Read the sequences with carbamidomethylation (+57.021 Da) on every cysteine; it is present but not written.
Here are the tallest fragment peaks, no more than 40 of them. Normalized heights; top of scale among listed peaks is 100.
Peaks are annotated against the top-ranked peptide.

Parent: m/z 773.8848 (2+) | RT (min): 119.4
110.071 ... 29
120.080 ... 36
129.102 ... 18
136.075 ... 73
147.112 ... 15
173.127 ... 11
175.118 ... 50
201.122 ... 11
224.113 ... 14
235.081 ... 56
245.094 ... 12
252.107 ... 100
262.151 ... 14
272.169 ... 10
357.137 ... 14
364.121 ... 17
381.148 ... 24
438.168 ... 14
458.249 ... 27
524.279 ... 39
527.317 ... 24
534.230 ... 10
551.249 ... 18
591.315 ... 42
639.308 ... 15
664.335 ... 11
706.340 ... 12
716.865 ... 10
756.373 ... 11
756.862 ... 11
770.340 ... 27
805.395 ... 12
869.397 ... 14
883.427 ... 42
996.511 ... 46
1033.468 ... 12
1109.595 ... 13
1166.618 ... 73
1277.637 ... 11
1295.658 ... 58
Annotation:
- 110.07: immonium H
- 120.08: immonium F
- 175.12: y1
- 224.11: a2
- 235.08: b2-NH3
- 252.11: b2
- 364.12: b3-NH3
- 381.15: b3
- 438.17: b4
- 524.28: y4
- 534.23: b5-NH3
- 551.25: b5
- 639.31: y5
- 664.34: b6
- 716.87: y12++
- 770.34: y6
- 883.43: y7
- 996.51: y8
- 1109.60: y9
- 1166.62: y10
- 1277.64: y11-H2O
- 1295.66: y11
Likeliest peptide: NHQ(deam)GLLLMDTTFR
Reliability: 99%
Modified residues: deamidation on Q3 | Molecular formula: C67H107N19O21S | Monoisotopic mass: 1545.7610 Da | Mass error: -3.8 ppm | Matched intensity: 68% | Backbone bonds with an ion: 10 of 12 | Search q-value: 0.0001 | Measured neutral mass: 1545.755 Da

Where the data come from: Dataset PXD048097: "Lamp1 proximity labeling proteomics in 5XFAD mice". The specimen is from Mus musculus. Recorded for this sample: treatment: proximity labeling with Lamp1 bait. Peptides were produced with trypsin as the protease. Fragmentation was carried out by HCD, with Q Exactive as the instrument.